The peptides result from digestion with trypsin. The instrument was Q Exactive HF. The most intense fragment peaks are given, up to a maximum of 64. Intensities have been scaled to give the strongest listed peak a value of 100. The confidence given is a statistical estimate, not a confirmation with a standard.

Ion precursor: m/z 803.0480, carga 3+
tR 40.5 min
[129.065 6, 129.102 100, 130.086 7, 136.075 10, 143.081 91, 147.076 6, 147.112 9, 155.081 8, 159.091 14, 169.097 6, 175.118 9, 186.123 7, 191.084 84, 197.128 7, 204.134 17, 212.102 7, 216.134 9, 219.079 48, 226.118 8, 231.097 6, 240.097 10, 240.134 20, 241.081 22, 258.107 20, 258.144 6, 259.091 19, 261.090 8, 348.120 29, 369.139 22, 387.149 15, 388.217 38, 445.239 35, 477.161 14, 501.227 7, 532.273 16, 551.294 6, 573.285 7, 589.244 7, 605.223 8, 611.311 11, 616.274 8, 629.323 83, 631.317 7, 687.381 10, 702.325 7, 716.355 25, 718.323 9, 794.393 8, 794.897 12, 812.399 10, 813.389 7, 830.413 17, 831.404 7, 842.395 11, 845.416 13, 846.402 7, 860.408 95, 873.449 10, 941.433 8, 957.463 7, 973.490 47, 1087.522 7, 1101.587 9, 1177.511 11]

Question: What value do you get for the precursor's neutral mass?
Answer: 2406.122 Da, found by subtracting 1.00728 from the m/z and multiplying the difference by 3.

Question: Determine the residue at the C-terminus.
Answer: Lysine, symbol K.

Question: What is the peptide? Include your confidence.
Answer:
1. SMEEQLSKEDEKLGSSPSGPSGK [99%]

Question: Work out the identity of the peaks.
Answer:
- y1-H2O, 129.102
- y10, 860.408
- a2, 191.084
- y7, 629.323
- b2, 219.079
- y11, 973.490
- y4, 388.217
- y5, 445.239
- b3, 348.120
- y8, 716.355
- int(EE-H2O), 241.081
- int(EEQ-H2O), 369.139
- int(EQ), 258.107
- int(KE-H2O), 240.134
- int(EE), 259.091
- y2, 204.134
- y6, 532.273
- int(EEQ), 387.149
- b4, 477.161
- y17²⁺, 845.416
- y10-H2O, 842.395
- b10, 1177.511
- y7-H2O, 611.311
- int(EQ-H2O), 240.097
- y1, 147.112
- int(SK), 216.134
- y12, 1101.587
- b5, 605.223
- int(ME), 261.090
- int(GP), 155.081
- y1-NH3, 130.086
- y2-H2O, 186.123
- y12²⁺, 551.294
- int(EE-CO), 231.097
- int(KE), 258.144